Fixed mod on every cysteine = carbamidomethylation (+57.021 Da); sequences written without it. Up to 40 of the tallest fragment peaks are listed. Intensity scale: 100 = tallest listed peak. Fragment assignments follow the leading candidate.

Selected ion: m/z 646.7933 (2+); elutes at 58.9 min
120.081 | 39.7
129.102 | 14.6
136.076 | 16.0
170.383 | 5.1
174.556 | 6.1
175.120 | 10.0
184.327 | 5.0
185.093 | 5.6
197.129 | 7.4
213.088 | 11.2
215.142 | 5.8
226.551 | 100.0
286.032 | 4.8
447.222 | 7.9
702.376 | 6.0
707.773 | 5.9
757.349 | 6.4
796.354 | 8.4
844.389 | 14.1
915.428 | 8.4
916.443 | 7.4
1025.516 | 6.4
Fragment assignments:
447.222  y4
757.349  y6 +YF
844.389  y7 +S
915.428  y8 +A
129.102  y1-H2O
213.088  b2-H2O
120.081  imm. F
136.076  imm. Y
Ranking:
1. ETFASYFGDQK, 90%
Mods: none
Molecular formula: C59H81N13O20
Theoretical neutral mass: 1291.5721 Da
Intensity explained: 39%
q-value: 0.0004
Order not fixed by the main ion series: E1-F3, Y6-F7, G8-K11

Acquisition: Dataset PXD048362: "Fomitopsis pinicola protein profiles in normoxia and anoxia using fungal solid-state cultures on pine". The analysed material came from Fomitopsis pinicola. Proteins were proteolysed with trypsin. These spectra were measured on Orbitrap Exploris 480.